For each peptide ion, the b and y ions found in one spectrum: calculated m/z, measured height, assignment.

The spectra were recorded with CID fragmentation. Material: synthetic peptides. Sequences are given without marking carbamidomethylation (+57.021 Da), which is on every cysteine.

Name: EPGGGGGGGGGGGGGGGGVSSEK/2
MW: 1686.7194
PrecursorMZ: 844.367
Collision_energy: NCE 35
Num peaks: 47
276.16 89 y2
341.15 4 b4
363.19 281 y3
398.17 11 b5
450.22 999 y4
455.19 11 b6
474.72 3 y12^2
512.21 9 b7
549.29 130 y5
560.25 3 y15^2
569.23 10 b8
606.31 273 y6
617.28 31 y17^2
626.25 17 b9
645.79 175 y18^2
663.33 270 y7
674.30 258 y19^2
683.27 17 b10
702.81 233 y20^2
720.35 359 y8
731.32 916 y21^2
740.30 22 b11
777.37 393 y9
779.85 290 y22^2
797.32 14 b12
834.40 388 y10
854.34 5 b13
891.42 469 y11
911.36 15 b14
948.44 553 y12
968.38 10 b15
1005.46 507 y13
1025.40 13 b16
1062.48 562 y14
1082.42 9 b17
1119.50 542 y15
1139.45 8 b18
1176.52 465 y16
1233.55 361 y17
1238.51 78 b19
1290.57 237 y18
1325.55 31 b20
1347.59 43 y19
1404.61 19 y20
1412.58 15 b21
1461.63 38 y21
1541.62 38 b22

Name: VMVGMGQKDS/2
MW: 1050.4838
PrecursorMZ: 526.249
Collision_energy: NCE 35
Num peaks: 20
221.08 53 y2
231.12 367 b2
330.18 117 b3
333.15 11 y6^2
349.17 108 y3
387.21 51 b4
411.19 310 y8^2
473.73 999 b9^2
476.71 107 y9^2
477.23 107 y4
518.25 182 b5
534.25 210 y5
575.27 29 b6
665.29 125 y6
703.33 91 b7
722.31 628 y7
821.38 940 y8
831.42 149 b8
946.45 72 b9
952.42 42 y9

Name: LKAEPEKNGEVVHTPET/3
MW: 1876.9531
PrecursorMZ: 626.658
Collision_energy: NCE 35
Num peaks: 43
242.19 108 b2
249.11 5 y2
270.16 2 b5^2
313.22 18 b3
342.17 1 y6^2
346.16 136 y3
391.71 3 y7^2
398.73 7 b7^2
442.27 86 b4
447.21 59 y4
455.75 12 b8^2
456.23 9 y8^2
484.26 15 b9^2
539.32 13 b5
541.76 9 y10^2
548.79 97 b10^2
584.27 50 y5
598.32 59 b11^2
605.81 89 y11^2
647.85 25 b12^2
668.36 23 b6
670.33 7 y12^2
683.34 52 y6
716.38 123 b13^2
718.85 390 y13^2
766.91 272 b14^2
782.40 55 y7
783.38 91 y14^2
796.46 50 b7
815.43 11 b15^2
818.89 999 y15^2
879.95 462 b16^2
882.94 20 y16^2
910.50 4 b8
911.45 8 y8
967.52 2 b9
968.47 22 y9
1082.51 16 y10
1096.56 3 b10
1195.63 4 b11
1210.61 4 y11
1294.70 7 b12
1436.70 1 y13

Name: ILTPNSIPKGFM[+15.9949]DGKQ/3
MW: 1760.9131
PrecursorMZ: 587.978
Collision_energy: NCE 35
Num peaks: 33
227.18 123 b2
275.17 1 y2
328.22 112 b3
332.19 36 y3
371.17 2 y6^2
399.68 12 y7^2
425.28 1 b4
447.22 7 y4
463.72 3 y8^2
511.31 1 b10^2
512.25 1 y9^2
539.32 11 b5
568.79 20 y10^2
594.26 11 y5
612.31 57 y11^2
626.35 3 b6
658.36 3 b12^2
669.33 62 y12^2
715.87 15 b13^2
717.86 999 y13^2
739.43 10 b7
741.32 3 y6
744.38 4 b14^2
768.38 906 y14^2
798.35 15 y7
808.43 43 b15^2
824.92 133 y15^2
926.44 1 y8
964.58 1 b9
1023.49 14 y9
1136.58 1 y10
1223.61 1 y11
1315.71 1 b12

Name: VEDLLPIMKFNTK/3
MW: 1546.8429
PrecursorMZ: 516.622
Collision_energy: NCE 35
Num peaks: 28
147.11 1 y1
229.12 93 b2
248.16 1 y2
255.14 2 y4^2
319.19 5 y5^2
344.15 24 b3
362.20 2 y3
441.25 8 y7^2
457.23 11 b4
489.78 57 y8^2
509.27 12 y4
520.30 1 b9^2
546.32 71 y9^2
570.31 7 b5
602.86 70 y10^2
637.37 2 y5
650.85 2 b11^2
660.37 999 y11^2
667.37 8 b6
701.38 4 b12^2
724.89 205 y12^2
768.41 5 y6
780.45 1 b7
881.49 1 y7
911.49 1 b8
978.54 14 y8
1039.59 1 b9
1091.63 1 y9

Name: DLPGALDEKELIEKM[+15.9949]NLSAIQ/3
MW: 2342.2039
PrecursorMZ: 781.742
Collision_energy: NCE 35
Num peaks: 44
229.12 5 b2
260.16 12 y2
326.17 2 b3
331.20 8 y3
383.19 7 b4
418.23 14 y4
454.23 14 b5
460.75 3 y8^2
470.24 3 b9^2
525.27 3 y9^2
531.31 4 y5
534.76 10 b10^2
567.31 11 b6
591.31 23 b11^2
638.35 8 y11^2
645.36 8 y6
647.85 84 b12^2
682.34 13 b7
702.87 7 y12^2
712.37 56 b13^2
766.92 104 y13^2
792.39 7 y7
811.38 11 b8
831.44 12 y14^2
849.93 27 b15^2
888.96 11 y15^2
906.96 39 b16^2
920.49 30 y8
939.48 10 b9
945.50 13 y16^2
963.50 406 b17^2
1007.01 190 b18^2
1009.53 15 y18^2
1042.53 999 b19^2
1049.53 207 y9
1058.05 53 y19^2
1068.52 16 b10
1099.07 765 b20^2
1114.60 3 y20^2
1162.61 3 y10
1181.60 15 b11
1275.70 1 y11
1294.69 15 b12
1423.73 6 b13

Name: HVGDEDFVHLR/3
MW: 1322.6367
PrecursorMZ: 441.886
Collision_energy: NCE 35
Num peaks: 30
175.12 78 y1
213.13 229 y3^2
237.13 225 b2
262.67 129 y4^2
269.62 7 b5^2
288.20 218 y2
294.16 4 b3
327.13 16 b6^2
336.20 408 y5^2
393.72 153 y6^2
400.66 16 b7^2
409.18 173 b4
425.26 837 y3
458.24 196 y7^2
515.75 21 y8^2
518.73 134 b9^2
524.33 336 y4
538.23 103 b5
544.26 999 y9^2
575.27 25 b10^2
593.80 364 y10^2
653.25 465 b6
671.40 91 y5
786.43 37 y6
800.32 269 b7
899.39 69 b8
915.47 10 y7
1030.50 2 y8
1036.45 1 b9
1087.52 3 y9

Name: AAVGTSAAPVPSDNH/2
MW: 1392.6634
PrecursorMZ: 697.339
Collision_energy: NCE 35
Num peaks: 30
242.15 6 b3
270.12 12 y2
299.17 8 b4
383.18 5 y7^2
385.15 10 y3
400.22 23 b5
454.22 6 y9^2
472.18 14 y4
487.25 34 b6
548.26 7 y11^2
558.29 132 b7
569.23 734 y5
576.77 44 y12^2
626.30 124 y13^2
629.33 366 b8
661.82 4 y14^2
668.30 20 y6
726.38 11 b9
765.35 999 y7
825.45 463 b10
836.39 457 y8
907.43 140 y9
922.50 9 b11
994.46 112 y10
1009.53 10 b12
1095.51 30 y11
1124.56 11 b13
1152.53 38 y12
1238.60 6 b14
1251.60 1 y13

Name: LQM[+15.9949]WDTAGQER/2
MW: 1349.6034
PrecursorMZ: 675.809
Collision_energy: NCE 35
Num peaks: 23
242.15 303 b2
280.64 3 y5^2
304.16 103 y2
331.17 3 y6^2
389.19 185 b3
432.22 85 y3
481.72 3 y8^2
489.24 544 y4
555.24 487 y9^2
560.28 343 y5
575.26 105 b4
619.27 181 y10^2
661.33 429 y6
690.29 139 b5
776.35 517 y7
791.34 86 b6
862.38 175 b7
919.40 41 b8
962.43 744 y8
1047.46 82 b9
1109.47 999 y9
1176.50 57 b10
1237.53 1 y10

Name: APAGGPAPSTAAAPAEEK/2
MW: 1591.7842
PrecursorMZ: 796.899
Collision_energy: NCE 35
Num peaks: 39
240.13 15 b3
276.16 40 y2
297.16 14 b4
354.18 93 b5
405.20 21 y3
444.23 2 y9^2
451.23 84 b6
476.24 29 y4
522.27 176 b7
536.27 73 y11^2
571.79 6 y12^2
573.29 672 y5
619.32 12 b8
620.31 48 y13^2
644.33 205 y6
648.83 53 y14^2
677.34 59 y15^2
706.35 29 b9
712.85 42 y16^2
715.36 145 y7
761.38 263 y17^2
786.40 45 y8
807.40 23 b10
878.44 72 b11
887.45 92 y9
949.47 152 b12
974.48 58 y10
1020.51 462 b13
1071.53 999 y11
1117.56 9 b14
1142.57 48 y12
1188.60 31 b15
1239.62 350 y13
1296.64 80 y14
1317.64 104 b16
1353.66 91 y15
1424.70 84 y16
1446.69 54 b17
1521.75 1 y17